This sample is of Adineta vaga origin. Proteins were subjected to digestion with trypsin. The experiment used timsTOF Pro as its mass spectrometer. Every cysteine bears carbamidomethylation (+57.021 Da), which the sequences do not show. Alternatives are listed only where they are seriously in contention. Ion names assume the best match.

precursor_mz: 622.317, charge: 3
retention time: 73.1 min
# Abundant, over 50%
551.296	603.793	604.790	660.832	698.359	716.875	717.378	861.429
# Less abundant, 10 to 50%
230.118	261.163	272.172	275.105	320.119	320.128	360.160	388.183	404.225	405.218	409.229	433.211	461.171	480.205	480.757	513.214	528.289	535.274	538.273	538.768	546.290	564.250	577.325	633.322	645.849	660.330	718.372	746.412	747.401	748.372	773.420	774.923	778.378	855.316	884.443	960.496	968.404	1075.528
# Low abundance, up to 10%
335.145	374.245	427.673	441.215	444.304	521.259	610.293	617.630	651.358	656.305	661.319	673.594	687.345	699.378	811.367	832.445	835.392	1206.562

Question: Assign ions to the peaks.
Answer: 717.38 [y12 2+ iso1], 716.88 [y12 2+], 861.43 [y7], 603.79 [y10 2+], 660.33 [y11 2+], 546.29 [b5], 433.21 [b4], 633.32 [y5], 409.23 [y3], 1075.53 [y9], 461.17 [int(MDVD)], 746.41 [y6], 538.27 [y9 2+], 773.42 [y13 2+], 960.50 [y8], 320.13 [b3], 272.17 [y2], 480.76 [y8 2+], 528.29 [b5-H2O], 360.16 [int(IMD)], 1206.56 [y10], 374.25 [int(FLI)]

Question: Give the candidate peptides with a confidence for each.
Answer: GDFLIIMDVDLSHHPR
ID confidence: 0.99